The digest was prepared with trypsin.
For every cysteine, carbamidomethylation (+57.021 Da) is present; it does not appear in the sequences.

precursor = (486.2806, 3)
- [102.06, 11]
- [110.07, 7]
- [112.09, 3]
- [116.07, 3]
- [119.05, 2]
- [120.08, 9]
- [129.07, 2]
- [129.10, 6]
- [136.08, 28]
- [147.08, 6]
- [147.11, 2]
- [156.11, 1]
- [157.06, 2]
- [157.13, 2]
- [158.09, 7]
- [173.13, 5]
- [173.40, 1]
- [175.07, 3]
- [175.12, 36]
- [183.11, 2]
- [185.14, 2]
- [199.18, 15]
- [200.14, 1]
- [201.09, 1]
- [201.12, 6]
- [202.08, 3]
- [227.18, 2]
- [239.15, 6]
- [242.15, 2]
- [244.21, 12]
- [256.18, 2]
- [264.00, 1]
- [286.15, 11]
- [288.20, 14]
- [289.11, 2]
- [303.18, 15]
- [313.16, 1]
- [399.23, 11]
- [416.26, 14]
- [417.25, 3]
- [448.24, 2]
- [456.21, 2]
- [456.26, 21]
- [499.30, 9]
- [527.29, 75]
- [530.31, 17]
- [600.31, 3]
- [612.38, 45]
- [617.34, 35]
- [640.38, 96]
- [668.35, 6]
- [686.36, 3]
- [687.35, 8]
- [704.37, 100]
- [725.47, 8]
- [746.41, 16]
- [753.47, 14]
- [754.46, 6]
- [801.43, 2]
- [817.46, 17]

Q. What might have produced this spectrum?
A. VRAEAIISSNIQR
Reliability: very high, 99%

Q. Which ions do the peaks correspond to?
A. y6 (704.37); b6 (640.38); b5 (527.29); a6 (612.38); y1 (175.12); y5 (617.34); b4 (456.26); y4 (530.31); y7 (817.46); y2 (303.18); II-CO internal (199.18); y3 (416.26); b7 (753.47); y2-NH3 (286.15); immonium E (102.06); y3-NH3 (399.23); a5 (499.30); y6-NH3 (687.35); a7 (725.47); y1-NH3 (158.09); IS internal (201.12); SS-CO internal (147.08); b2-NH3 (239.15); IS-CO internal (173.13); immonium R-NH3 (112.09); SS internal (175.07); SN internal (202.08); y5-NH3 (600.31); y6-H2O (686.36); IS-H2O internal (183.11); SSN internal (289.11); IQ internal (242.15); II internal (227.18); b2 (256.18); SS-H2O internal (157.06); AE internal (201.09)

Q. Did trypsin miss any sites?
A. Uncut after R2; total 1.

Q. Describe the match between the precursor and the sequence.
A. A theoretical m/z of 486.2792 puts the error at +2.9 ppm.

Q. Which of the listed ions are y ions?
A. y1, y2, y3, y4, y5, y6 and y7.